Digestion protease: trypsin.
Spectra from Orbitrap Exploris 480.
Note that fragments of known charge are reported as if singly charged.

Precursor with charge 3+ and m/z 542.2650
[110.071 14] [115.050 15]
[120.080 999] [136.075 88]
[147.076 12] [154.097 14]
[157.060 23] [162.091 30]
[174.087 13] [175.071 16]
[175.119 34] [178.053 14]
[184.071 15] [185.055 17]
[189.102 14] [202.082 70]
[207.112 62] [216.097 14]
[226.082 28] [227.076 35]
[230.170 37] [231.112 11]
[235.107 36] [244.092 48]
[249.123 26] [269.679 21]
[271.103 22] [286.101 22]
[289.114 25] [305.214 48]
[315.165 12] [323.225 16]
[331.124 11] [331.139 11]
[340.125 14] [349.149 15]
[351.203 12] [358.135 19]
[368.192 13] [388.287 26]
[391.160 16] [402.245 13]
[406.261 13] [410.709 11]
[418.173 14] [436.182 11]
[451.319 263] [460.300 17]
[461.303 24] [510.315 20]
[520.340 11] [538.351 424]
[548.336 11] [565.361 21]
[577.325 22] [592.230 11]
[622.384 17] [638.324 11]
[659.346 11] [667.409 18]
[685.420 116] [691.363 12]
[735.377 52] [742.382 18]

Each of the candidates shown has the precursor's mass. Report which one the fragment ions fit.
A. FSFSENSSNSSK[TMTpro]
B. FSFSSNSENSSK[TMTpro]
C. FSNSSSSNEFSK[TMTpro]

Option C. Count the b and y ions that match: 4 for A, 4 for B and 7 for C.

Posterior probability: 99%
Explained peaks:
- 120.080: immonium F
- 147.076: SS-CO internal
- 157.060: SS-H2O internal
- 174.087: SN-CO internal
- 175.071: SS internal
- 184.071: SN-H2O internal
- 202.082: SN internal
- 207.112: a2
- 216.097: NE-CO internal
- 226.082: NE-H2O internal
- 235.107: b2
- 244.092: NE internal
- 269.679: y2²⁺
- 271.103: SNS-H2O internal
- 289.114: SNS internal
- 305.214: intact tag
- 331.124: SNE internal
- 331.139: b3-H2O
- 349.149: b3
- 391.160: NEF internal
- 418.173: b4-H2O
- 436.182: b4
- 451.319: y1
- 520.340: y2-H2O
- 538.351: y2
- 592.230: b6-H2O
- 667.409: y3-H2O
- 685.420: y3